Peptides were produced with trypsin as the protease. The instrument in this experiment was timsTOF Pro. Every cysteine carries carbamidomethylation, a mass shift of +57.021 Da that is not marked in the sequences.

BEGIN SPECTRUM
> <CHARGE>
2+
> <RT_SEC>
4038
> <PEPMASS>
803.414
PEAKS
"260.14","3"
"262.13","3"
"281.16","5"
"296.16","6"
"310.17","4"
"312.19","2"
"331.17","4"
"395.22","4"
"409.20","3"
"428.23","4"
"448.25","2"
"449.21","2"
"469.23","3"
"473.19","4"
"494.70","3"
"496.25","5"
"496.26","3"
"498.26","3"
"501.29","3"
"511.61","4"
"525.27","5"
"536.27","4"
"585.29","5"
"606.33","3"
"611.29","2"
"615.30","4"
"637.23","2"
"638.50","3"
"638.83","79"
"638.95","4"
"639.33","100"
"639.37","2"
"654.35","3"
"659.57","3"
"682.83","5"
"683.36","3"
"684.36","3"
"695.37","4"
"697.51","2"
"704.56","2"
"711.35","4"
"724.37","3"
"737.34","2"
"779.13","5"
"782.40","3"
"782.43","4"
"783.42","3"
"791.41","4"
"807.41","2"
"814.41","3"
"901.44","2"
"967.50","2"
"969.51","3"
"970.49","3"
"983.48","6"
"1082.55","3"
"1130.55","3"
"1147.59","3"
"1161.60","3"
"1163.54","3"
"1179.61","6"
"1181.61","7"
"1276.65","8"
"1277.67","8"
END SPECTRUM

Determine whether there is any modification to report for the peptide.
No, none.

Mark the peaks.
310.17 (y2 +YK) | 496.25 (y3 +W) | 983.48 (y7) | 1082.55 (y8 +V) | 1179.61 (y9 +P) | 1276.65 (y10 +P) | 638.83 (y10^2) | 695.37 (y11^2 +L) | 724.37 (b7) | 1161.60 (y9-H2O) | 409.20 (b4-H2O) | 807.41 (b8-H2O) | 449.21 (VWY internal) | 585.29 (PVTTW internal) | 639.33 (y10^2+i) | 1277.67 (y10+i)

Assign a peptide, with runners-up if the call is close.
ESLPPVTTWVWYK 0.99